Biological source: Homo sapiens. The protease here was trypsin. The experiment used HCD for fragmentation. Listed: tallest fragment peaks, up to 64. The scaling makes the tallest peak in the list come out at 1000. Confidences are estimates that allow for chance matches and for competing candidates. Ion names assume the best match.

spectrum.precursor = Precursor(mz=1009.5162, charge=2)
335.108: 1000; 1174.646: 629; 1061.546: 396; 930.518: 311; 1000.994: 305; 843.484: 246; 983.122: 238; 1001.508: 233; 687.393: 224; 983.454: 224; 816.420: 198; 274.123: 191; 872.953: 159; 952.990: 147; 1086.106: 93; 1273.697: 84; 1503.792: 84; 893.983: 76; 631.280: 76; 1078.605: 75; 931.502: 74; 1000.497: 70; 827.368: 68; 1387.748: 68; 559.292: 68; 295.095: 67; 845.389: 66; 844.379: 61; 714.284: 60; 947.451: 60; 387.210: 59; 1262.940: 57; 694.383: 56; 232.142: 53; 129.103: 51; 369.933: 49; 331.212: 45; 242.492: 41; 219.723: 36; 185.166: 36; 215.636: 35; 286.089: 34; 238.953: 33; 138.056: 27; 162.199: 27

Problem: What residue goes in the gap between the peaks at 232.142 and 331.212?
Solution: The match is valine (V): gap 99.070, residue mass 99.068.

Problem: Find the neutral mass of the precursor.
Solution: First m/z − 1.00728, then × 2: 2017.018 Da.

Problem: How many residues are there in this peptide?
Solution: Number of residues: 18.

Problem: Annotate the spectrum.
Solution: 232.14 -> y2, 331.21 -> y3, 559.29 -> y5, 687.39 -> y6, 843.48 -> y8, 930.52 -> y9, 1061.55 -> y10, 1174.65 -> y11, 1273.70 -> y12, 1387.75 -> y13, 694.38 -> y13²⁺, 816.42 -> y15²⁺, 872.95 -> y16²⁺, 952.99 -> y17²⁺, 274.12 -> b2, 387.21 -> b3, 631.28 -> b5, 844.38 -> b7, 827.37 -> b7-NH3, 1000.50 -> p-H2O²⁺, 1000.99 -> p-NH3²⁺, 845.39 -> b7 isotope

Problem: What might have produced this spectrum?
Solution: IC(+57.02)LEDNVLMSGVKNNVGR [99%]

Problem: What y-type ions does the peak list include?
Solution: y2, y3, y5, y6, y8, y9, y10, y11, y12, y13, y15, y16 and y17.

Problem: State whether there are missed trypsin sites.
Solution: 1: after K13.

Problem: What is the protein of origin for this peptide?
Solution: Protein FAM3C (FAM3C, Q92520), residues 85 to 102.

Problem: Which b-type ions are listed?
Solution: b2, b3, b5 and b7.